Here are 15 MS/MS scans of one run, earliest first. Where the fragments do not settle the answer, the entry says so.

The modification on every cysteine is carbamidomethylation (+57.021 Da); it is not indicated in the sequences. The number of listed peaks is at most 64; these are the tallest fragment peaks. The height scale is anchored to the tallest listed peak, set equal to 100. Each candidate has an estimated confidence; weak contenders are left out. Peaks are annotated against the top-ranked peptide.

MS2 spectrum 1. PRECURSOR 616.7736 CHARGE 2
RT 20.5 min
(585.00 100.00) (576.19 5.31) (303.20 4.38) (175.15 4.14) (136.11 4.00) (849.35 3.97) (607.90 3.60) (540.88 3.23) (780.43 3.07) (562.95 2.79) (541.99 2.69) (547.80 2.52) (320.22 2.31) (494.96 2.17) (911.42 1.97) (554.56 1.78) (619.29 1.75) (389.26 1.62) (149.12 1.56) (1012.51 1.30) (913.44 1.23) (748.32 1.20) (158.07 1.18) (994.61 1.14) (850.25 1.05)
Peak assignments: 303.20 [b2-NH3] | 175.15 [y1] | 607.90 [p-H2O++] | 780.43 [b6] | 320.22 [b2] | 911.42 [b7]
ID: YRTETEMM[Oxidation]R, fair, 75%; else YRTETEM[Oxidation]MR, speculative, 15%

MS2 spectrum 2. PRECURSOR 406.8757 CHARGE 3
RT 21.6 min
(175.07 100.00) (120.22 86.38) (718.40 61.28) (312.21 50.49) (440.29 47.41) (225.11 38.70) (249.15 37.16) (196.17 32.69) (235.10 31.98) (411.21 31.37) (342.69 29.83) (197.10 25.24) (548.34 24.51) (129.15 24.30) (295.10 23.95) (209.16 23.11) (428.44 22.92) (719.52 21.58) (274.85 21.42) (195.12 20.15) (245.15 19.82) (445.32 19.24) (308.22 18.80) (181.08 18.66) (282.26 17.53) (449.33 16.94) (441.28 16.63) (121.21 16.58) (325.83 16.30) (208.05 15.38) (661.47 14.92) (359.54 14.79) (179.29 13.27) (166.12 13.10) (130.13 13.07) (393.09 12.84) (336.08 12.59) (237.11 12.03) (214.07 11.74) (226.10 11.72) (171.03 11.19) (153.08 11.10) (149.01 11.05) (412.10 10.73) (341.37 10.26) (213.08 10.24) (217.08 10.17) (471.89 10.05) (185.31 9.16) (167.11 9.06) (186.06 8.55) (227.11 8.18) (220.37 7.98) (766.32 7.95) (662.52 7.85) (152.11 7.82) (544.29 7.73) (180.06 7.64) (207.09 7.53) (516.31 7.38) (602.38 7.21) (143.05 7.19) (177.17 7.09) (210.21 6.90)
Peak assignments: 175.07 [y1] | 120.22 [immonium F] | 718.40 [y6] | 312.21 [y2] | 249.15 [a2] | 411.21 [y3] | 548.34 [y4] | 295.10 [y2-NH3] | 428.44 [y7++] | 719.52 [y6 M+1] | 274.85 [y4++] | 445.32 [b8-H2O++] | 661.47 [y5] | 336.08 [b6++ or a3] | 412.10 [y3 M+1] | 471.89 [y8++] | 662.52 [y5 M+1]
ID: FESHGLHVHR, firm, 99%
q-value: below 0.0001

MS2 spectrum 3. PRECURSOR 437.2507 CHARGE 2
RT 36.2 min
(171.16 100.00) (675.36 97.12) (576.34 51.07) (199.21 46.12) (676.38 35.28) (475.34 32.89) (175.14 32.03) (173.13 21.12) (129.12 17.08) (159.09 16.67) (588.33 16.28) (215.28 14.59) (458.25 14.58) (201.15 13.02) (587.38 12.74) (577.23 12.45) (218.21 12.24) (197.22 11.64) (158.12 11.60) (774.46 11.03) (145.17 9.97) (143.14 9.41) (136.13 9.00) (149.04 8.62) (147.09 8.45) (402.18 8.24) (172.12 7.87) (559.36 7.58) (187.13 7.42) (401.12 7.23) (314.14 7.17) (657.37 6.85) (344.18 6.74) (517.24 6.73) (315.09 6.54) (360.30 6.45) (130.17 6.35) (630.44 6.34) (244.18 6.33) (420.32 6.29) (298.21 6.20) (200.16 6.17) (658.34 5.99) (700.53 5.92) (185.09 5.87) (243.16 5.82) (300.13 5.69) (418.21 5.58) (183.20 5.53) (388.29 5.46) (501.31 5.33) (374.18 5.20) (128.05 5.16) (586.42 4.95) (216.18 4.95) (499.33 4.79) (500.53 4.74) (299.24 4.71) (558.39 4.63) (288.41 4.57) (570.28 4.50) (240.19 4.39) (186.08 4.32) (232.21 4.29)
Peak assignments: 171.16 [a2] | 675.36 [y6] | 576.34 [y5] | 199.21 [b2] | 676.38 [y6 M+1] | 475.34 [y4] | 175.14 [y1] | 159.09 [immonium W] | 458.25 [y4-NH3] | 577.23 [y5 M+1] | 158.12 [y1-NH3] | 774.46 [y7] | 559.36 [y5-NH3] | 657.37 [y6-H2O] | 344.18 [y2-NH3] | 298.21 [b3] | 418.21 [y3] | 558.39 [y5-H2O]
ID: VVVTGGWR, firm, 99%
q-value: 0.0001

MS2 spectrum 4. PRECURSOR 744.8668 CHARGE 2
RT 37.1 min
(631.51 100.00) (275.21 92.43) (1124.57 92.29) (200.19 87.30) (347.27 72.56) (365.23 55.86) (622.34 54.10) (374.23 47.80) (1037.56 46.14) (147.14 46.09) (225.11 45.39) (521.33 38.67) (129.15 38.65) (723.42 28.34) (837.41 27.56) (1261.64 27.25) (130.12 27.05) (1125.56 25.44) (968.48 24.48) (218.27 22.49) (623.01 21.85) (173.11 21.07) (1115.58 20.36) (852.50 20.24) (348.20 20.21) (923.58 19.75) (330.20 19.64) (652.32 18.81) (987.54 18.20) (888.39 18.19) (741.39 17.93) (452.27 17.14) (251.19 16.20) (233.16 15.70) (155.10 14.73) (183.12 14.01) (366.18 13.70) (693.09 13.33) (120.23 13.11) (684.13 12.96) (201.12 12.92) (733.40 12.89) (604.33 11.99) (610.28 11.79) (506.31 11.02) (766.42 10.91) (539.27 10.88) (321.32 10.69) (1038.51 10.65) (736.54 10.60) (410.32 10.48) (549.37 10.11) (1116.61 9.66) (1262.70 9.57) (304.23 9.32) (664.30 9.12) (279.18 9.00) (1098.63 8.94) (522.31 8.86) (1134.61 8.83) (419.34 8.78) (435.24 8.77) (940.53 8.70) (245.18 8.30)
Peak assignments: 631.51 [y12++] | 275.21 [y3] | 1124.57 [y11] | 200.19 [a2] | 347.27 [b3-H2O] | 365.23 [b3] | 622.34 [y12-H2O++] | 374.23 [y4] | 1037.56 [y10] | 147.14 [y1] | 521.33 [y5] | 129.15 [y1-H2O] | 723.42 [y7] | 837.41 [b8] | 1261.64 [y12] | 1125.56 [y11 M+1] | 968.48 [b9] | 218.27 [y2] | 1115.58 [b10] | 852.50 [y8] | 923.58 [y9] | 652.32 [y6] | 452.27 [b4] | 366.18 [b3 M+1] | 120.23 [immonium F] | 766.42 [b7] | 1038.51 [y10 M+1] | 549.37 [b5-NH3] | 1116.61 [b10 M+1] | 1262.70 [y12 M+1] | 522.31 [y5 M+1] | 419.34 [b8++] | 435.24 [b4-NH3]
ID: NIHSNAEAMFVGAK, firm, 99%
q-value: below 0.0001

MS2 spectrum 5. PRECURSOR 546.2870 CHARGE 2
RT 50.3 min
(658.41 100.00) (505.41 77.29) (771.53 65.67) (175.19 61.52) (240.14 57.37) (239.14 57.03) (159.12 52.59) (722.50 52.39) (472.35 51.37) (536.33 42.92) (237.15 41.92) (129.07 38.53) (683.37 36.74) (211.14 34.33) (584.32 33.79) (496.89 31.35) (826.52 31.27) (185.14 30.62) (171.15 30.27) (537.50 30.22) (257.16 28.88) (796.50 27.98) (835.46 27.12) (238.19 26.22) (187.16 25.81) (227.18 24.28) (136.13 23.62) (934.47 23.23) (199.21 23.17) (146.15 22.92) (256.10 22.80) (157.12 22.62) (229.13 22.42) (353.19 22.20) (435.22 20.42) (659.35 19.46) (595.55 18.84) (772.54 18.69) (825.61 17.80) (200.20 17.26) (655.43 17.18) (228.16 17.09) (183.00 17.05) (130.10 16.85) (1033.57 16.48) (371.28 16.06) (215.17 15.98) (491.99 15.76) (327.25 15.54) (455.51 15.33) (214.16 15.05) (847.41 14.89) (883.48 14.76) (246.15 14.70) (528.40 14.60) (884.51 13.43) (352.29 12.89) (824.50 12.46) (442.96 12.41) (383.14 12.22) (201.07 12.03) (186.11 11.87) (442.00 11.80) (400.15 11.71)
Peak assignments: 175.19 [y1] | 240.14 [b2-NH3] | 239.14 [b2-H2O] | 159.12 [immonium W] | 722.50 [y5] | 536.33 [y4] | 257.16 [b2] | 835.46 [y6] | 157.12 [y1-H2O] | 229.13 [a2] | 353.19 [b3-NH3] | 435.22 [y3] | 352.29 [b3-H2O]
ID: QQIWTLM[Oxidation]R, firm, 99%
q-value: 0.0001

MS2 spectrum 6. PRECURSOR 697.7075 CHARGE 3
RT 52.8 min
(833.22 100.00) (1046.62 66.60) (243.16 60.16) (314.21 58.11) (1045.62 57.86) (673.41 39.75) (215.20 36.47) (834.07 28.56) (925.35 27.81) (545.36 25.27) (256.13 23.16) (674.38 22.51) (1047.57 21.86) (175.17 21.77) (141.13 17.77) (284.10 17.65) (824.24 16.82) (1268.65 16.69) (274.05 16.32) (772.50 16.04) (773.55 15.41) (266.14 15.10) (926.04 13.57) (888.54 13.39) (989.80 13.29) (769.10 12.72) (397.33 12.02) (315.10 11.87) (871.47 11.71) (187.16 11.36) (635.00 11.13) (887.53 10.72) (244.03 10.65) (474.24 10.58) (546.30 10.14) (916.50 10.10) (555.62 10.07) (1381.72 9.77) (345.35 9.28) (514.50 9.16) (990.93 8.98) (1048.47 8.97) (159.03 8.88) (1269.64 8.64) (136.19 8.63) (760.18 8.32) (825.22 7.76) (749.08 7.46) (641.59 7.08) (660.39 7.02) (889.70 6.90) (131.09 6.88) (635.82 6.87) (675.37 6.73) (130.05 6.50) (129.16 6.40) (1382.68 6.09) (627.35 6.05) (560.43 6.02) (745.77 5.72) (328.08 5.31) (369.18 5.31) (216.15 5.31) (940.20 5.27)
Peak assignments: 833.22 [y14++] | 243.16 [b2] | 314.21 [b3] | 215.20 [a2] | 925.35 [y16++] | 284.10 [y2] | 266.14 [y2-H2O] | 989.80 [y17++] | 397.33 [y3] | 749.08 [y12++] | 641.59 [y10++] | 130.05 [y1-NH3] | 129.16 [y1-H2O]
ID: IEALPASQREEIIEDLHK, good, 90%
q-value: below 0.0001

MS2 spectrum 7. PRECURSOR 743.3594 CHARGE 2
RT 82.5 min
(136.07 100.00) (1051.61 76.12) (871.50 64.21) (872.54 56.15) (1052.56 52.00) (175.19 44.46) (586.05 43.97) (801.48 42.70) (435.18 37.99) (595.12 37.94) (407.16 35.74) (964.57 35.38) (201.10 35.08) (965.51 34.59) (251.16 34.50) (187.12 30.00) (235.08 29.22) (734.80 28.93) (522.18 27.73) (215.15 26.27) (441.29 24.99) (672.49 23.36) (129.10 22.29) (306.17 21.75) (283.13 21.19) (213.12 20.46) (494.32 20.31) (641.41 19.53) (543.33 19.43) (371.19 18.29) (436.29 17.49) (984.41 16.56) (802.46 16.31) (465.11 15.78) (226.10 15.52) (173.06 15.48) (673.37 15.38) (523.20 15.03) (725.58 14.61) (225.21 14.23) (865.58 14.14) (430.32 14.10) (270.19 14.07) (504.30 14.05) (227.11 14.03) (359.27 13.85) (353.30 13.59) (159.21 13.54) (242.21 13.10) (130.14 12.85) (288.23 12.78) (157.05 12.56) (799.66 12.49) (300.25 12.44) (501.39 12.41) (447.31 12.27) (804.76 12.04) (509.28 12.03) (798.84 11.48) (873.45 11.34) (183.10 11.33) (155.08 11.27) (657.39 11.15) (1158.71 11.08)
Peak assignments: 136.07 [immonium Y] | 1051.61 [y9] | 1052.56 [y9 M+1] | 175.19 [y1] | 801.48 [y7] | 435.18 [b3] | 595.12 [y10++] | 407.16 [a3] | 964.57 [y8] | 522.18 [b4] | 672.49 [y6] | 494.32 [a4] | 543.33 [y5] | 802.46 [y7 M+1] | 430.32 [y4] | 270.19 [a2] | 504.30 [b4-H2O] | 359.27 [y3] | 159.21 [immonium W] | 288.23 [y2] | 657.39 [a5]
ID: [Gln->pyro-Glu]-QWHSYEELAALR, firm, 99%
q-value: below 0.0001

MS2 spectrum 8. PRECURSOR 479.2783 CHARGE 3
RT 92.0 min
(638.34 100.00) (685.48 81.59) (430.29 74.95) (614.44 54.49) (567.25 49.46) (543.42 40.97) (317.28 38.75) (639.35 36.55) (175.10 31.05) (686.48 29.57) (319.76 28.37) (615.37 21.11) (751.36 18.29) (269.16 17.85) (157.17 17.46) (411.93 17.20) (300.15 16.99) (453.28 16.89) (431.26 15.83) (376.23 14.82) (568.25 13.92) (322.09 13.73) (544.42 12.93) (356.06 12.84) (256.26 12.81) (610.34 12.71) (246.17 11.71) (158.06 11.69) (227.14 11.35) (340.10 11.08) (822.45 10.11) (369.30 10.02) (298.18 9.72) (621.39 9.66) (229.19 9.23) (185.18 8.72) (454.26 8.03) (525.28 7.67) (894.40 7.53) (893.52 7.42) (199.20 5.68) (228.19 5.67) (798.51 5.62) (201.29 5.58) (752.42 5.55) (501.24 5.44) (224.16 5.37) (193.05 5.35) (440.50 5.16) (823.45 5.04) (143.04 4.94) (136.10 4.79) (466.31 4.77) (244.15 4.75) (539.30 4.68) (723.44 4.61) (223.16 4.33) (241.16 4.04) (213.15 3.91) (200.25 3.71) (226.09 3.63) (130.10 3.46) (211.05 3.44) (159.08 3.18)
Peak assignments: 638.34 [b6] | 685.48 [y7] | 430.29 [y4] | 614.44 [y6] | 567.25 [b5] | 543.42 [y5] | 317.28 [y3] | 639.35 [b6 M+1] | 175.10 [y1] | 686.48 [y7 M+1] | 319.76 [b6++] | 615.37 [y6 M+1] | 751.36 [b7] | 269.16 [b2] | 157.17 [y1-H2O] | 411.93 [b8++] | 300.15 [y3-NH3] | 453.28 [b4] | 431.26 [y4 M+1] | 376.23 [b7++] | 568.25 [b5 M+1] | 322.09 [b3-H2O] | 544.42 [y5 M+1] | 610.34 [a6] | 246.17 [y2] | 227.14 [b4++] | 340.10 [b3] | 822.45 [b8] | 621.39 [b6-NH3] | 229.19 [y2-NH3] | 893.52 [b9] | 798.51 [y8] | 752.42 [b7 M+1] | 823.45 [b8 M+1] | 539.30 [a5] | 241.16 [a2]
ID: HMALNALAALLAAR, firm, 99%
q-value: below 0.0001

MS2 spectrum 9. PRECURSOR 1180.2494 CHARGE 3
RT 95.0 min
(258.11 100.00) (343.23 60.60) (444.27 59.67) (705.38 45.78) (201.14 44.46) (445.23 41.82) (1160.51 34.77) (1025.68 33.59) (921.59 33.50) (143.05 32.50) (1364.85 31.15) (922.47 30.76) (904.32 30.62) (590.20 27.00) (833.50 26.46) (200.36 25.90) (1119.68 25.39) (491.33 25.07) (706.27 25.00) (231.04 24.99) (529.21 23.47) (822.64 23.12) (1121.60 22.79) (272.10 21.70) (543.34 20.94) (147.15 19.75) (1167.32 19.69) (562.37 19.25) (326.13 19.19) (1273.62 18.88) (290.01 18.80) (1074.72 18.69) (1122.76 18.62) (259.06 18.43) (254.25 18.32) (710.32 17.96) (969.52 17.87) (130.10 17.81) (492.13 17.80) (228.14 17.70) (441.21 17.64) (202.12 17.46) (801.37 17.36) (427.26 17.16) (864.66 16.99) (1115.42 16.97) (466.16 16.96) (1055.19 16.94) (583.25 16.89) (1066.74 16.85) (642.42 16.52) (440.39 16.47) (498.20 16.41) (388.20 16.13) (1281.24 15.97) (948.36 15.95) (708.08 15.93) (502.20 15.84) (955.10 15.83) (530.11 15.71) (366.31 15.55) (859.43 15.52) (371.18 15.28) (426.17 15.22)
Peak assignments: 258.11 [b3] | 343.23 [a4] | 444.27 [y4] | 201.14 [b2] | 1160.51 [b23++] | 1025.68 [y21++] | 1364.85 [y14] | 1121.60 [y11] | 543.34 [y5] | 147.15 [y1] | 1122.76 [y11 M+1] | 130.10 [y1-NH3] | 228.14 [y2-H2O] | 427.26 [y4-NH3] | 642.42 [y6] | 1281.24 [y26-H2O++] | 371.18 [b4]
ID: AEGIPYTEVDIEGDPAAAEFVGSVNGGNHVVPTVK, good, 90%
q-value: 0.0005

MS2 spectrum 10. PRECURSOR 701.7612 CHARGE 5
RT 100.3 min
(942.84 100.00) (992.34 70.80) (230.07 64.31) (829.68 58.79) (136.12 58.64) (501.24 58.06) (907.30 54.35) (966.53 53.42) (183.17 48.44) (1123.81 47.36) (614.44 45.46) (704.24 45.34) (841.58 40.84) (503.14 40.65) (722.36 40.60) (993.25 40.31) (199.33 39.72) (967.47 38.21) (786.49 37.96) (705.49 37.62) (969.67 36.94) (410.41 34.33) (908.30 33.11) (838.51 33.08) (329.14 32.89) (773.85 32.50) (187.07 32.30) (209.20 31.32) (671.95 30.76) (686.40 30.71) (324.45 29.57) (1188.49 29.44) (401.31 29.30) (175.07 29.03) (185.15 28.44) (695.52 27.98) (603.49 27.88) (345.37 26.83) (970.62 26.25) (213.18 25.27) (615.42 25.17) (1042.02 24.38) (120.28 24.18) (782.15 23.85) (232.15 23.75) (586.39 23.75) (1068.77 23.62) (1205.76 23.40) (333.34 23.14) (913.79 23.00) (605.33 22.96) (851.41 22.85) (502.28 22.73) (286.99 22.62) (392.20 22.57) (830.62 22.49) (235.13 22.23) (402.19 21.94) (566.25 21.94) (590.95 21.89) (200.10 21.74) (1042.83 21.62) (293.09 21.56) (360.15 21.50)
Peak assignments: 942.84 [y17++] | 992.34 [y18++] | 230.07 [b2] | 136.12 [immonium Y] | 501.24 [y5] | 907.30 [y16++] | 966.53 [y27+++] | 614.44 [y6] | 841.58 [y8] | 722.36 [b8] | 969.67 [y9] | 671.95 [y12++] | 175.07 [y1] | 603.49 [y11++] | 345.37 [y3] | 970.62 [y9 M+1] | 213.18 [b2-NH3] | 1042.02 [y19++] | 232.15 [y2] | 1068.77 [y10] | 1205.76 [y11] | 333.34 [b7++] | 605.33 [y16+++] | 502.28 [y5 M+1] | 360.15 [b3-NH3]
ID: TQFGSSGGPLAQEYVVAHEFGHHVQNLLGVLGR, firm, 99%
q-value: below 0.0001

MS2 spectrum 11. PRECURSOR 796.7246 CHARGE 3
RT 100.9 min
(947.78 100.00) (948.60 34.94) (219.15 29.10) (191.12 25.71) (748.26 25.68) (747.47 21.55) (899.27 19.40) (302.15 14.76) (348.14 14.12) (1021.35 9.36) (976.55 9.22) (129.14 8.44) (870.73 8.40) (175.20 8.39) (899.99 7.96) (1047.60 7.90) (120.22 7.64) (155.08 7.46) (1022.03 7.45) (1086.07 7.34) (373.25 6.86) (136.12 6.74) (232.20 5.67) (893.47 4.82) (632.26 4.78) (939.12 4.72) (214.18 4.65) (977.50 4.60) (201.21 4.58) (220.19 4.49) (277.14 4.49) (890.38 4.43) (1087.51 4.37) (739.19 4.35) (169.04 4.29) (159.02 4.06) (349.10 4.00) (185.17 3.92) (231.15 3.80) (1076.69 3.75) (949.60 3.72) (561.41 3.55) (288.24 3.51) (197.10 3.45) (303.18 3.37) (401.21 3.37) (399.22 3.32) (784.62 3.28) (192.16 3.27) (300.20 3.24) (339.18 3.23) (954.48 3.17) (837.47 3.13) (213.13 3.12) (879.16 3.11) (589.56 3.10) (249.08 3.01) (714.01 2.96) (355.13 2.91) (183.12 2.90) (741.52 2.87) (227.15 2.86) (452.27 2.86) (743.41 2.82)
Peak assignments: 947.78 [y16++] | 219.15 [b2] | 191.12 [a2] | 748.26 [b13++] | 747.47 [y12++] | 899.27 [y15++] | 348.14 [b3] | 1021.35 [y17++] | 870.73 [y14++] | 175.20 [y1] | 120.22 [immonium F] | 136.12 [immonium Y] | 232.20 [y2] | 893.47 [y7] | 214.18 [y2-H2O] | 201.21 [b2-H2O]
ID: AFEFPGFVPAYIRPQFCEGR, good, 90%
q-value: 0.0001

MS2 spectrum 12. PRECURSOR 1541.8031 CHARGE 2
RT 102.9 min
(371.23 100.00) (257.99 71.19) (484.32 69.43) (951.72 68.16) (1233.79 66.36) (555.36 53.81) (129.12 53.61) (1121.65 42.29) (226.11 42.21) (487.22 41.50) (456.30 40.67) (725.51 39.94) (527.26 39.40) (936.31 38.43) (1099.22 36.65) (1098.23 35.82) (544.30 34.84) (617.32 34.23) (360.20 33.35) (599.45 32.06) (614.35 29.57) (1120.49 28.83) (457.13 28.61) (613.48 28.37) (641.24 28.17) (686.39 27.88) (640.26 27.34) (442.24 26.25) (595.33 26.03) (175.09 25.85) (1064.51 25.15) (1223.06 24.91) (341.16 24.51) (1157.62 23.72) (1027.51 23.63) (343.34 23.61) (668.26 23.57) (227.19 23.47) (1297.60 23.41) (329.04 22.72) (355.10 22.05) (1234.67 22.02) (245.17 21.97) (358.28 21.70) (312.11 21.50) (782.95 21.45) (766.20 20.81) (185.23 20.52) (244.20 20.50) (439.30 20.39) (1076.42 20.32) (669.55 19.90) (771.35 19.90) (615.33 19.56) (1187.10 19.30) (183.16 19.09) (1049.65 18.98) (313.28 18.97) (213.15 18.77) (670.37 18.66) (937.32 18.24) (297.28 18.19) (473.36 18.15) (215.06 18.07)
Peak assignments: 1233.79 [y13] | 129.12 [a2] | 226.11 [a3] | 527.26 [b5] | 936.31 [y10] | 544.30 [y6] | 360.20 [y4] | 1120.49 [y12] | 686.39 [y8] | 640.26 [b6] | 175.09 [y1] | 668.26 [y8-H2O] | 1234.67 [y13 M+1] | 1049.65 [y11] | 937.32 [y10 M+1] | 473.36 [y5]
ID: GVPCLIAIDQDPKGEGQALALSYAAAIGGAR, good, 90%
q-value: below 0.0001

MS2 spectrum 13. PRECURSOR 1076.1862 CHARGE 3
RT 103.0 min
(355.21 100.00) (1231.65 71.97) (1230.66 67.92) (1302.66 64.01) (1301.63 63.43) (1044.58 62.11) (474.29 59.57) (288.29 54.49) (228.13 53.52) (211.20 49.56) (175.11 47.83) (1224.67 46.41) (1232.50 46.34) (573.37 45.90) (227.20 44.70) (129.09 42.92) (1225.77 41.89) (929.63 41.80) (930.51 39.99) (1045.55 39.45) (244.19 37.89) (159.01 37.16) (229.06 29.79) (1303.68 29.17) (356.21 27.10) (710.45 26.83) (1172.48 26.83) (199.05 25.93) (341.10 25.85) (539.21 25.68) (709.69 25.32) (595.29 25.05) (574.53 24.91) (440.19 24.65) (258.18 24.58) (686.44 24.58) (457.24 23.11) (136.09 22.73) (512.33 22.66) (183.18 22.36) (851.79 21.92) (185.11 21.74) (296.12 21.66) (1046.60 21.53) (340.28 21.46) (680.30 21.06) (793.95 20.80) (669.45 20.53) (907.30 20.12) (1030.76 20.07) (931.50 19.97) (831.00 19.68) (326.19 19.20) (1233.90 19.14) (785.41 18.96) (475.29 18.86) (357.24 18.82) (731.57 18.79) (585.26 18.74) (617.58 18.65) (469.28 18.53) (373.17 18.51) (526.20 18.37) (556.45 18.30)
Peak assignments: 1230.66 [y10] | 1302.66 [y11 M+1] | 1301.63 [y11] | 1044.58 [y9] | 474.29 [y4] | 288.29 [y2] | 228.13 [b2] | 175.11 [y1] | 573.37 [y5] | 929.63 [y8] | 1045.55 [y9 M+1] | 159.01 [immonium W] | 686.44 [y6] | 457.24 [y4-NH3] | 136.09 [immonium Y] | 669.45 [y6-NH3] | 907.30 [b16++] | 475.29 [y4 M+1] | 373.17 [b3-H2O]
ID: VQYDAWTGHIDATPEQIAWDNELVGELR, good, 90%
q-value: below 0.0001

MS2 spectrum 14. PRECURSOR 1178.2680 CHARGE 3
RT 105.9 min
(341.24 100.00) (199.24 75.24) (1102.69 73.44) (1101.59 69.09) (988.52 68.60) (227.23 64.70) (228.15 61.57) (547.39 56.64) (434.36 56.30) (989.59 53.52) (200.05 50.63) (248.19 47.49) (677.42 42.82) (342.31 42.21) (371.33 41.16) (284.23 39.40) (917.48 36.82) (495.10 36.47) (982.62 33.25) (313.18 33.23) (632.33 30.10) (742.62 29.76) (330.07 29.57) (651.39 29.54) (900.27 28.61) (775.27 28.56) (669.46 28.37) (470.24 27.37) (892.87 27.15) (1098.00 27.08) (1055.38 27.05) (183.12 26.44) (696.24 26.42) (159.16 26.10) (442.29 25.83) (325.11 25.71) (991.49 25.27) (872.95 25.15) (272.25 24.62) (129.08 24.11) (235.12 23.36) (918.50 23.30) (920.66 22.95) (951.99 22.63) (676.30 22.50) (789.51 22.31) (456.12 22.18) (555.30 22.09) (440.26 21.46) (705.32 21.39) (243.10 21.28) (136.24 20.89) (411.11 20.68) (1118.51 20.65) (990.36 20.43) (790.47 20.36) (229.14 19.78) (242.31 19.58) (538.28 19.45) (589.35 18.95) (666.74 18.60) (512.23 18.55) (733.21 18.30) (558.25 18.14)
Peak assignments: 341.24 [b3] | 199.24 [a2] | 1101.59 [y9] | 988.52 [y8] | 227.23 [b2] | 547.39 [y4] | 434.36 [y3] | 989.59 [y8 M+1] | 248.19 [y2] | 917.48 [y7] | 495.10 [y8++] | 313.18 [a3] | 159.16 [immonium W] | 991.49 [b10] | 129.08 [y1-H2O] | 918.50 [y7 M+1] | 676.30 [y5] | 789.51 [y6]
ID: LLNLGNATGHPSFVM[Oxidation]SNSFSNQVIAQIELWTK, good, 90%
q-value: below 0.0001

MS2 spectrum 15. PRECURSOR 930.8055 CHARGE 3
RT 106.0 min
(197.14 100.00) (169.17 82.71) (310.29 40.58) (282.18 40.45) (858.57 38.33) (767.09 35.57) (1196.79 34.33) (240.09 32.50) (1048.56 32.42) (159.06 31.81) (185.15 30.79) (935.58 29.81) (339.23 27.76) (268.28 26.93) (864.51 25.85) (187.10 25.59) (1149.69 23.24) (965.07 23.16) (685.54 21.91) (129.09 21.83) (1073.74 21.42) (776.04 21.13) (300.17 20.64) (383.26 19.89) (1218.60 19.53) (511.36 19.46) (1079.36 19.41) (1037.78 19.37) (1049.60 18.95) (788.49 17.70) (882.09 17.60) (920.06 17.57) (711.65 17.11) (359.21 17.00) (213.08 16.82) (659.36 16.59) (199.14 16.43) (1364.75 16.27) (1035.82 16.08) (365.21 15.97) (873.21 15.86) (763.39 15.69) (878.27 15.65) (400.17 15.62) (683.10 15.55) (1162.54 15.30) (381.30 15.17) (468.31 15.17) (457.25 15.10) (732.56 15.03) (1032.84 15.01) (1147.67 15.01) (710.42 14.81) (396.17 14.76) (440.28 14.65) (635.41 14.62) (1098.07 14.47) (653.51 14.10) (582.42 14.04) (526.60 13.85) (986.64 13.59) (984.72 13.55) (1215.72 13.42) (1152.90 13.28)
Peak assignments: 169.17 [b2-H2O] | 282.18 [b3-H2O] | 1196.79 [y20++] | 159.06 [a2] | 187.10 [b2] | 1149.69 [y9] | 129.09 [y1-H2O] | 300.17 [b3] | 381.30 [b4-H2O] | 468.31 [b5-H2O] | 986.64 [y8]
ID: VSLVSFGDETAMFEQYTDILQLRK, good, 90%
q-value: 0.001

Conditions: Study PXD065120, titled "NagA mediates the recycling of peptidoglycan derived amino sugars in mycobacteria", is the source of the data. The sample derives from Mycolicibacterium smegmatis. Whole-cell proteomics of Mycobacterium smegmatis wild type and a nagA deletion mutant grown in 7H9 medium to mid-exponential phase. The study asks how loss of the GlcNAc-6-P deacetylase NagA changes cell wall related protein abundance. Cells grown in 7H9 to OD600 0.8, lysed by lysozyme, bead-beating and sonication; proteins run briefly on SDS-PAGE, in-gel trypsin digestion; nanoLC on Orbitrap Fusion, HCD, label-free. Sample details: material: whole cells; medium: Middlebrook 7H9; time: mid-exponential phase (OD600 0.8); genotype: wild type. Peptides were generated by digestion with trypsin. Acquired on Orbitrap Fusion. Low-resolution MS/MS; allow 0.5 m/z on fragment masses.